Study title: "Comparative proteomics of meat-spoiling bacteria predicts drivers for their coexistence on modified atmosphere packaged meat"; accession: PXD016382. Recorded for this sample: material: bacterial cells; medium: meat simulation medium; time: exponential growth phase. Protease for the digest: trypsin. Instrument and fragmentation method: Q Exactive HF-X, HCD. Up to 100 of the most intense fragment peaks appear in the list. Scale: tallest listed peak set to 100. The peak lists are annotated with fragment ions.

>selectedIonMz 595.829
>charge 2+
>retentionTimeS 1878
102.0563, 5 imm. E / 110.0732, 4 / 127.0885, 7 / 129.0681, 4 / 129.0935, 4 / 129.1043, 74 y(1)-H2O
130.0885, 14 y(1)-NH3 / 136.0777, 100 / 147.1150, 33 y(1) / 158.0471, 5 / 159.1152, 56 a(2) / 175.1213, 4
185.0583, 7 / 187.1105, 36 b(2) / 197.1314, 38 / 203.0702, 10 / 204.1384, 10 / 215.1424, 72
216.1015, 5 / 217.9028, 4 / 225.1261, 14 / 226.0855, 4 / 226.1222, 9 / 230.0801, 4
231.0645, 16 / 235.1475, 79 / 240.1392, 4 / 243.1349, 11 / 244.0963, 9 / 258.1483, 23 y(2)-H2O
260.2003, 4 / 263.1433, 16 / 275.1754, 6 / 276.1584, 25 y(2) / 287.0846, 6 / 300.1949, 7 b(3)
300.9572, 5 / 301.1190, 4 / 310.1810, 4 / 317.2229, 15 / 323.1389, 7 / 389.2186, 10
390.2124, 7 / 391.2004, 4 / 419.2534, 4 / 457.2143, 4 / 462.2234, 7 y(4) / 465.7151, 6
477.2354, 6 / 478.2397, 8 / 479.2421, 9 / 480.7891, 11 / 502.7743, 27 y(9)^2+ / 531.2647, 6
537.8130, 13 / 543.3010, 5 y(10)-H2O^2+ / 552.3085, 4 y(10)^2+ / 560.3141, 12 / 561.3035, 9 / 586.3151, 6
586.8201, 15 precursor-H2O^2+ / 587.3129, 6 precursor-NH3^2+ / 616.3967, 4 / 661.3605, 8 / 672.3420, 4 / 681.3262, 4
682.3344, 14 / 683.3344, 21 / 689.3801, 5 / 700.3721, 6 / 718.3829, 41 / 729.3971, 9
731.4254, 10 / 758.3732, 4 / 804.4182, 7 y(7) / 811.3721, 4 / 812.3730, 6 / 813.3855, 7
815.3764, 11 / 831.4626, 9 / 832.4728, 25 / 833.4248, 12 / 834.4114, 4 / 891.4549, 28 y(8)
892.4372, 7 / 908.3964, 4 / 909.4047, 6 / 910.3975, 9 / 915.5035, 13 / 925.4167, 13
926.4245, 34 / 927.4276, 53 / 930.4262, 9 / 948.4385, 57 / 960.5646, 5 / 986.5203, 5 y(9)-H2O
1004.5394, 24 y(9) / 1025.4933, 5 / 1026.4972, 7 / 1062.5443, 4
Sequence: SVLSDKVAN[+0.9840]EK (prob. 98%)
Molecular formula: C50H87N13O20
Calculated monoisotopic mass: 1189.6190 Da
Matched intensity: 28%
Backbone bonds with an ion: 7 of 10
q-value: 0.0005
Source protein: Large ribosomal subunit protein uL4 (rplD, A0A1D2KCZ3)
Position in protein: 112-122
Protein's organism: Brochothrix thermosphacta